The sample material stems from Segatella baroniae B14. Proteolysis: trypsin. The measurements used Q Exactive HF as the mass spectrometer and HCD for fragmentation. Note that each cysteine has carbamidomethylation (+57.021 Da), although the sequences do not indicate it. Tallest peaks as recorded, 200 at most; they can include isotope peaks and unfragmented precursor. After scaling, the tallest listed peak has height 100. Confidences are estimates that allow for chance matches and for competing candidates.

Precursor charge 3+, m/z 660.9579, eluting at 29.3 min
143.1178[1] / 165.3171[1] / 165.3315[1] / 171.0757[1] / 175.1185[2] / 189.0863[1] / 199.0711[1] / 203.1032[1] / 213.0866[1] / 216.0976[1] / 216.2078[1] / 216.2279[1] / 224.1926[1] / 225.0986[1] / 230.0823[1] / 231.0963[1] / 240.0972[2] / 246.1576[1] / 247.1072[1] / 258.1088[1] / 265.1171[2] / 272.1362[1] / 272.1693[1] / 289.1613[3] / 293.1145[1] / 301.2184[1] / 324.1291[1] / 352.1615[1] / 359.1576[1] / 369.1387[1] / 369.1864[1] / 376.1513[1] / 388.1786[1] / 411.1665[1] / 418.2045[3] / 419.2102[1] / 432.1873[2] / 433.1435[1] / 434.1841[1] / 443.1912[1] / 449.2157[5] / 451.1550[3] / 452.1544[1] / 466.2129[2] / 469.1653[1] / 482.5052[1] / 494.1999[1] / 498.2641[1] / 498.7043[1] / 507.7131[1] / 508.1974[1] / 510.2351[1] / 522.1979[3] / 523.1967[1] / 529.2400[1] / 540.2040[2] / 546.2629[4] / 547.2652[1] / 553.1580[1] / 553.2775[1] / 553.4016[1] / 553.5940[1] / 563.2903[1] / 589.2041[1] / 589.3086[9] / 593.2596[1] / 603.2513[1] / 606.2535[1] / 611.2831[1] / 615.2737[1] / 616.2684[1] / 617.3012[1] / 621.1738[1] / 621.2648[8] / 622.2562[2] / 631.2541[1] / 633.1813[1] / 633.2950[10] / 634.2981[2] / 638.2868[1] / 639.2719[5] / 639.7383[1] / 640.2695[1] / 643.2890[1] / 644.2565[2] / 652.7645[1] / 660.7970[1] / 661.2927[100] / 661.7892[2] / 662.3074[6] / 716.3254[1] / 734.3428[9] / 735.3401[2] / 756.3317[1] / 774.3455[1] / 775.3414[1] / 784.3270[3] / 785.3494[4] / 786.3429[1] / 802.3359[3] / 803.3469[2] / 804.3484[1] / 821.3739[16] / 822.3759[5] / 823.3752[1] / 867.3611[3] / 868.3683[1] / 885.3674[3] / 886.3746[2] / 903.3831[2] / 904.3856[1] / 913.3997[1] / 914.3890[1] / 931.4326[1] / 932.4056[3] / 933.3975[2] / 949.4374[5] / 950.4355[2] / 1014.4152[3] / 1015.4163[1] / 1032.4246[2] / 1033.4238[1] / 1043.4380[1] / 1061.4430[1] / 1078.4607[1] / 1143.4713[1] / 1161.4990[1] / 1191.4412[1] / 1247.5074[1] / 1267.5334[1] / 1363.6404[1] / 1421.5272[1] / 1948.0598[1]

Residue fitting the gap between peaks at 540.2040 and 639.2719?
Between the peaks lies a gap of 99.0679, matching valine (V), for which the residue mass is 99.0684.

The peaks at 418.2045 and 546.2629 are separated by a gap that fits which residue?
Peak-to-peak difference 128.0584; matches glutamine (Q), residue mass 128.0586.

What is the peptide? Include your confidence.
ESDHAVYTEQSTSQENR
Confidence: 99%

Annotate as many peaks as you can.
y1 175.12, a2 189.09, b2-18 199.07, int(TE-28) 203.10, int(TE-18) 213.09, int(QS) 216.10, int(TE) 231.10, int(EQ-18) 240.10, int(YT-18) 247.11, int(EQ) 258.11, int(YT) 265.12, y2-17 272.14, y2 289.16, int(DHA) 324.13, y6-17^2 359.16, y3 418.20, y3 13C 419.21, b8-18^2 443.19, b4-18 451.16, b4-18 13C 452.15, y8-18^2 466.21, b4 469.17, b9-18^2 507.71, b5-18 522.20, b5-18 13C 523.20, y4-17 529.24, b5 540.20, y4 546.26, y4 13C 547.27, y5-17 616.27, b6-18 621.26, y5 633.30, y5 13C 634.30, b6 639.27, b6 13C 640.27, y6-18 716.33, y6 734.34, y6 13C 735.34, a7 774.35, b7-18 784.33, b7 802.34, y7 821.37, y7 13C 822.38, y7 13C2 823.38, b8-18 885.37, b8-18 13C 886.37, b8 903.38, b8 13C 904.39, y8-17 932.41, y8 949.44, y8 13C 950.44, b9-18 1014.42, b9-18 13C 1015.42, b9 1032.42, b9 13C 1033.42, y9-17 1061.44, b11 1247.51